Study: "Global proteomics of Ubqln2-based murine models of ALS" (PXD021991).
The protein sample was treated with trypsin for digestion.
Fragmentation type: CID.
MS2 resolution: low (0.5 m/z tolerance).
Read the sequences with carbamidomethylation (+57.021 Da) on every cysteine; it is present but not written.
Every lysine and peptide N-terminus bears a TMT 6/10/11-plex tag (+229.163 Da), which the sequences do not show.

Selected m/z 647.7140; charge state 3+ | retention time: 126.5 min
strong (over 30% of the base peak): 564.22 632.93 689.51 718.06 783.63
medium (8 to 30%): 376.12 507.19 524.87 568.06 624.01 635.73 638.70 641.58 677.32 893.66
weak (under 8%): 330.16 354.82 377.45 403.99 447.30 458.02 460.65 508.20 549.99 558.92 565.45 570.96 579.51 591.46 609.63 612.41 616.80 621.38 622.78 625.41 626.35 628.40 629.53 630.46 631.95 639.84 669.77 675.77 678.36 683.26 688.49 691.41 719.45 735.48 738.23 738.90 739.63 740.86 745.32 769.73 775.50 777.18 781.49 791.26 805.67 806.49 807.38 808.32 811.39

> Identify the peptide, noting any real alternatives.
{"VHELVLQSELGMK": "99%"}

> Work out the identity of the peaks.
689.51 → b10++
718.06 → b11++
564.22 → y3
632.93 → b9++
783.63 → b12++
376.12 → y1
624.01 → b9-H2O++
507.19 → y2
524.87 → b7++
677.32 → y4
641.58 → precursor-H2O+++
568.06 → y8++ or b8++
678.36 → y4 isotope
508.20 → y2 isotope

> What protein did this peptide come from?
Probable leucine--tRNA ligase, mitochondrial (Lars2, Q8VDC0, Mus musculus), residues 865 to 877.